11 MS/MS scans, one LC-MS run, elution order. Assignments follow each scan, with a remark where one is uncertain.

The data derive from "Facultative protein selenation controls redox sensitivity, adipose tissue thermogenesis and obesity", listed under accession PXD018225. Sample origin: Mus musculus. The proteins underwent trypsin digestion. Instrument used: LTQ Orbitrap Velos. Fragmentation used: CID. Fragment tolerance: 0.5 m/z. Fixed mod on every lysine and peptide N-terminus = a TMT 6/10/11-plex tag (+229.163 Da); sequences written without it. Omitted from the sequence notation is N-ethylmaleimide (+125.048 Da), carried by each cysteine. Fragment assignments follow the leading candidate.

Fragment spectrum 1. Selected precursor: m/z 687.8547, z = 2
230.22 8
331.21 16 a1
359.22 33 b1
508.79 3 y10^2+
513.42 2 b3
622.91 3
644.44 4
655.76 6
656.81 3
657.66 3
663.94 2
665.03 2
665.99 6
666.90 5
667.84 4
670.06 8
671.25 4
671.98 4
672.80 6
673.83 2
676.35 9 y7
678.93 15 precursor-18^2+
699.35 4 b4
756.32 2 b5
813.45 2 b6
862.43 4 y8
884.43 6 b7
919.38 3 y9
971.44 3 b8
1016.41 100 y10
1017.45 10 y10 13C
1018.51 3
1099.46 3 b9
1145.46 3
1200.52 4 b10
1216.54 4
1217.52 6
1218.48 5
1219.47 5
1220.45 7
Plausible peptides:
* EPGWGGASQTR 99%
Modifications: only the fixed ones; Monoisotopic mass: 1373.6891 Da; Mass error: +4.2 ppm

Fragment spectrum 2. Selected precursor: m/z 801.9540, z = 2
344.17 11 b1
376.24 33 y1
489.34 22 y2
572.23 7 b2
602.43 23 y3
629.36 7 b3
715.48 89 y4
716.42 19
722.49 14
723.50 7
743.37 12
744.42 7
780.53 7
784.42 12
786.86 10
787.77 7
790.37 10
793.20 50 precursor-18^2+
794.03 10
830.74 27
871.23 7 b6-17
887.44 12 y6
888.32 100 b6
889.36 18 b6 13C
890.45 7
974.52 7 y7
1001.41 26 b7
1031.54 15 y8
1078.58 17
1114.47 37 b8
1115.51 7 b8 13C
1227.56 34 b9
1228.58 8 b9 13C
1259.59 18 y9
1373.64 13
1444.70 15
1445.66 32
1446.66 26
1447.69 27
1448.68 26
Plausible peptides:
* NCGSGDILLK 99%
Modifications: only the fixed ones; Monoisotopic mass: 1601.8853 Da; Mass error: +5.1 ppm

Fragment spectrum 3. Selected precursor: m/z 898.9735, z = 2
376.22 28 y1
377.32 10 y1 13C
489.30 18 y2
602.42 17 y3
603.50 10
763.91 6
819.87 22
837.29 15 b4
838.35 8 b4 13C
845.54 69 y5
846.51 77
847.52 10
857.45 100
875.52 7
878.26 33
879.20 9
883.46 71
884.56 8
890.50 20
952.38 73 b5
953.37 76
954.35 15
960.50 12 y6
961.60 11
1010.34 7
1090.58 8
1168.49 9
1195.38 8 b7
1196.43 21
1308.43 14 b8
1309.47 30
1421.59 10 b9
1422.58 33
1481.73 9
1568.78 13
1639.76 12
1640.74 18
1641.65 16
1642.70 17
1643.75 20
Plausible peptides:
* SCYEDGWLIK 99%
Modifications: only the fixed ones; Monoisotopic mass: 1795.9221 Da; Mass error: +5.8 ppm

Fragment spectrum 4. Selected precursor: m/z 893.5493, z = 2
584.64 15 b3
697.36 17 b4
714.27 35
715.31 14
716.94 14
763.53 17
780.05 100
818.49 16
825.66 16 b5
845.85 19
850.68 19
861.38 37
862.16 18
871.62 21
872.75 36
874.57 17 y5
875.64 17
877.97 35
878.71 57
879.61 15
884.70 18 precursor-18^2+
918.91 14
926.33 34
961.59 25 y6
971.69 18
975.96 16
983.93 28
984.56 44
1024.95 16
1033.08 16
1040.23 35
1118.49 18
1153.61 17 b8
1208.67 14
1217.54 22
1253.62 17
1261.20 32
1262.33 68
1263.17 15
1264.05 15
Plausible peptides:
* LQLLQSLQEQK 90%
Modifications: only the fixed ones; Monoisotopic mass: 1785.0766 Da; Mass error: +4.2 ppm

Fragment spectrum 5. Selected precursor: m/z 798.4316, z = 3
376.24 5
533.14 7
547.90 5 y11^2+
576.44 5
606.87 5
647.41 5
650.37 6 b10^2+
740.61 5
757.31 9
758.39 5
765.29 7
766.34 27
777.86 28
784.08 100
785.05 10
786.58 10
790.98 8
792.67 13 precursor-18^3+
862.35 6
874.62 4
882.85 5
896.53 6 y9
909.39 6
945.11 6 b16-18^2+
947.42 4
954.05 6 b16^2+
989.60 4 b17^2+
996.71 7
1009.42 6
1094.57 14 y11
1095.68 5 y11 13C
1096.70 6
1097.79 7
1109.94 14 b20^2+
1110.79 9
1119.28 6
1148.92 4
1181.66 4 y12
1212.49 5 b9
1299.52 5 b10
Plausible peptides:
* GLPVSCTAESPTPQALAAGIR 60%

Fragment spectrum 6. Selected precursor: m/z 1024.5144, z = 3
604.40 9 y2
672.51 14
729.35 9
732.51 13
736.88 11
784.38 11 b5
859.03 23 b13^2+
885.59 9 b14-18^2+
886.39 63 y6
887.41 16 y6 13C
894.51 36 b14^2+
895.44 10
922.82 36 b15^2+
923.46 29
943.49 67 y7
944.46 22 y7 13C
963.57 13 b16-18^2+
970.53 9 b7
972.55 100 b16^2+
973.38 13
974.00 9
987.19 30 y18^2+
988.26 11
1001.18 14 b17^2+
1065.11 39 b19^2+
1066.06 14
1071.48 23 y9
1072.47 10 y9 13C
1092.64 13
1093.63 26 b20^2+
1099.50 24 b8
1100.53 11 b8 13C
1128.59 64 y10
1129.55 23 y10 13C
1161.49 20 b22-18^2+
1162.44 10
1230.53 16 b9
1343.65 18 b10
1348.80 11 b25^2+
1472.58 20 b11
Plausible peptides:
* LQEALDAEMLEDEAGVGGAGPGGACK 90%
Modifications: only the fixed ones; Monoisotopic mass: 3070.4993 Da; Mass error: +7.2 ppm

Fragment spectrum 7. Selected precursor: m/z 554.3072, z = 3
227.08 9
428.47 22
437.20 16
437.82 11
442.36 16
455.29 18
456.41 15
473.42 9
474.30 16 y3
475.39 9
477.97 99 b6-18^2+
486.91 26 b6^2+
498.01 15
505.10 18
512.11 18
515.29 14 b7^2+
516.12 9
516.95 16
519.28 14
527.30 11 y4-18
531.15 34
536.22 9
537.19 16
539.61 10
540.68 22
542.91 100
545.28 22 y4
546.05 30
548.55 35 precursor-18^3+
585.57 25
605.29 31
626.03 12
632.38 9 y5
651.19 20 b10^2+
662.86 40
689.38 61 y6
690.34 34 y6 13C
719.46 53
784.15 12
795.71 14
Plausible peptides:
* DIWQTVGSALWR 90%
Modifications: only the fixed ones; Monoisotopic mass: 1659.8936 Da; Mass error: +3.7 ppm

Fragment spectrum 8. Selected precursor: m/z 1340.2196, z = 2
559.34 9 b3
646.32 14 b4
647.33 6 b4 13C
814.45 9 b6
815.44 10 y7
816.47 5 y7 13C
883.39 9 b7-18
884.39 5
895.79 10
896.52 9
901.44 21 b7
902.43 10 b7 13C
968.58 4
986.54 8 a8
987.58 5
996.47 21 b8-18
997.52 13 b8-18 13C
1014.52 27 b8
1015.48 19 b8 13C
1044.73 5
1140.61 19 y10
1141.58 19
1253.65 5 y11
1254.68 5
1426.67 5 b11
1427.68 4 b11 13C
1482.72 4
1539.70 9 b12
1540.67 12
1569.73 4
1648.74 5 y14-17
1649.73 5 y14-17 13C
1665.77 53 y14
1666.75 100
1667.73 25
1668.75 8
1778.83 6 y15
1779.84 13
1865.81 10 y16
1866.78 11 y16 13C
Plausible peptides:
* LSESPASLPSCLPVETALINQR 90%
Modifications: only the fixed ones; Monoisotopic mass: 2678.4152 Da; Mass error: +3.5 ppm

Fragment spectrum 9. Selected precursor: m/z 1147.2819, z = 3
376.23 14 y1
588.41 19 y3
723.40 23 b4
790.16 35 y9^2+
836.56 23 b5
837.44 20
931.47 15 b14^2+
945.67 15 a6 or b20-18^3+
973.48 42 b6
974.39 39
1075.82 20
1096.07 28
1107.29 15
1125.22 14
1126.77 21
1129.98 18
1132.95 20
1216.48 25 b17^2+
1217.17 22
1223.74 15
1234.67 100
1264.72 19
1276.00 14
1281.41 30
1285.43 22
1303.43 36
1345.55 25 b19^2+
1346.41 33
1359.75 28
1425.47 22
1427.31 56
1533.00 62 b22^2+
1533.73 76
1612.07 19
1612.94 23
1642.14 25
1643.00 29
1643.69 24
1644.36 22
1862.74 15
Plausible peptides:
* FSQMLHPIFEEASDVIKEEYPDK 90%
Modifications: only the fixed ones; Monoisotopic mass: 3438.7990 Da; Mass error: +7.2 ppm

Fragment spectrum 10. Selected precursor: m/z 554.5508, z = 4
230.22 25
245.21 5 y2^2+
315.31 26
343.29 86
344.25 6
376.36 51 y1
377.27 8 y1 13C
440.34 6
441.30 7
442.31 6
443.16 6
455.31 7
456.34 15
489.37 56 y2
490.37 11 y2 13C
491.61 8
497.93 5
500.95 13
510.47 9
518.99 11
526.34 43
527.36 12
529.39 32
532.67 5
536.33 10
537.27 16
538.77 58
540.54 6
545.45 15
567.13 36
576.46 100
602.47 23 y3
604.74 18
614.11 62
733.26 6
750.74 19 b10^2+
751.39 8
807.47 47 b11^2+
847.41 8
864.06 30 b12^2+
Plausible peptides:
* YEIDNDLMEFNILK 90%
Modifications: only the fixed ones; Monoisotopic mass: 2214.1648 Da; Mass error: +4.2 ppm

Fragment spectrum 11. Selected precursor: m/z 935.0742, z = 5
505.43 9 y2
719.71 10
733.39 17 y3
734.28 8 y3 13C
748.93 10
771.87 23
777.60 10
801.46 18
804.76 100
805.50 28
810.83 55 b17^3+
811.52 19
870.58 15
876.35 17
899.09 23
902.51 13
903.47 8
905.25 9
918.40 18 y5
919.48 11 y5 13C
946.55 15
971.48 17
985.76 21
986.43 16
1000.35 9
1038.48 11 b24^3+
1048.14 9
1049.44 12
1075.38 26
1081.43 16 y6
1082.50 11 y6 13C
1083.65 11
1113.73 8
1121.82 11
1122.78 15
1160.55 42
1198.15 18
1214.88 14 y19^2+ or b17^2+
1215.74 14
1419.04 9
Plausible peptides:
* DHEKDAFEHIVTQFSSVPVSVVSDSYDIYNACEK 90%
Modifications: only the fixed ones; Monoisotopic mass: 4670.3095 Da; Mass error: +5.4 ppm